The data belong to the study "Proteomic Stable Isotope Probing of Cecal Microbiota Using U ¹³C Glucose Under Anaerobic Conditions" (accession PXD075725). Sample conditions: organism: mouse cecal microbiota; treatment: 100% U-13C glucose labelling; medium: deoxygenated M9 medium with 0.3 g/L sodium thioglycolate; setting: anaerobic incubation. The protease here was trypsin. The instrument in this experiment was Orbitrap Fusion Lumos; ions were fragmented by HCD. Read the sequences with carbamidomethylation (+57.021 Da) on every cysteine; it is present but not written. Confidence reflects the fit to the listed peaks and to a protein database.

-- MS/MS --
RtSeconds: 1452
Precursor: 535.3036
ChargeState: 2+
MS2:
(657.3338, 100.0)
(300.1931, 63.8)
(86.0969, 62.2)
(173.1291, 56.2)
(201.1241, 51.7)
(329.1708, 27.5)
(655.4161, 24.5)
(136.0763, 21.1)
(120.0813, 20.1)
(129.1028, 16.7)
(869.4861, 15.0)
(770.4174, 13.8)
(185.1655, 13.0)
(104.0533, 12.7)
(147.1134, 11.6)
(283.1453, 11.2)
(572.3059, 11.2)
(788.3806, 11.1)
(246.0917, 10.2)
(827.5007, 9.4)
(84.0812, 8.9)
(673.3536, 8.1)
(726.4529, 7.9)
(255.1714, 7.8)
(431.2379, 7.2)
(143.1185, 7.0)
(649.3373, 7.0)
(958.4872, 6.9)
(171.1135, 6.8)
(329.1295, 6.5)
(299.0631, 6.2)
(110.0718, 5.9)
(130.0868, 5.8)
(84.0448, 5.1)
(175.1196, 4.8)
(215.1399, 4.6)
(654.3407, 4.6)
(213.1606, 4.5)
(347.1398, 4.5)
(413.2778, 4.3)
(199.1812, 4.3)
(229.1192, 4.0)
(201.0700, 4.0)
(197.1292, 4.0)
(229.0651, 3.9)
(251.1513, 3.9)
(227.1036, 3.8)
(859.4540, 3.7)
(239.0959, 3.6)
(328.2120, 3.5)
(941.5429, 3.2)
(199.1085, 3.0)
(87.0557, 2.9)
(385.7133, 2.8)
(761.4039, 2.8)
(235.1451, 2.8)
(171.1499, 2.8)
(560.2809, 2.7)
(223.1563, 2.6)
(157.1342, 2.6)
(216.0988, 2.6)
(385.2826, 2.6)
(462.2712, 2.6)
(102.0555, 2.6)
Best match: SIVIPEAANR
Match probability: 75%
Not ruled out: SLVIPEAANR (25%)
Marked peaks for the first candidate:
84.0448 imm(E-H2O)
86.0969 imm(L/I)
87.0557 imm(N)
102.0555 imm(E)
173.1291 a2
175.1196 y1
185.1655 int(IV-CO)
199.1085 int(PE-CO)
201.1241 b2
213.1606 int(IV)
227.1036 int(PE)
300.1931 b3
329.1708 y6++
385.2826 a4
385.7133 y7++
413.2778 b4
431.2379 y4
560.2809 y5
657.3338 y6
770.4174 y7
869.4861 y8